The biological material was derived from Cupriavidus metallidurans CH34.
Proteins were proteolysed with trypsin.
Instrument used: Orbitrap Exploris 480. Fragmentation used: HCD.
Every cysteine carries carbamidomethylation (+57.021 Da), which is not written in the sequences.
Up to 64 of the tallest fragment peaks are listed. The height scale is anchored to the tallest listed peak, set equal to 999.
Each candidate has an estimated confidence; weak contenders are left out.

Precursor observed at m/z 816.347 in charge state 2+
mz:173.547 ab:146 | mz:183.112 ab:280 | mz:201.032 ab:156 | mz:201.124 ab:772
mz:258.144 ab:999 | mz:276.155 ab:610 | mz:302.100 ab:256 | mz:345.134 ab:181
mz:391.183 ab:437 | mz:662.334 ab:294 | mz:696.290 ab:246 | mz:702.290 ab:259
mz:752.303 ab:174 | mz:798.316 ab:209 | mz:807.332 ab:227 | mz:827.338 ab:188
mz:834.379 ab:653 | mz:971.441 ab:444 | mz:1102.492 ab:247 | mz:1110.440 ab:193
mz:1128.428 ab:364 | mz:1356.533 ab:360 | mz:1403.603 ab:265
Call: EVDGEMHGDSALDEK (prob. 0.99)
Modified residues: none
Elemental formula: C65H102N18O29S
Cleavages seen: 8 of 14
Fragment assignments: a2 at 201.12; y2-H2O at 258.14; y2 at 276.16; internal DGE at 302.10; y3 at 391.18; y6 at 662.33; y13²⁺ at 702.29; b7 at 798.32; prec-H2O²⁺ at 807.33; y8 at 834.38; y9 at 971.44; y10 at 1102.49; b11 at 1128.43; b13 at 1356.53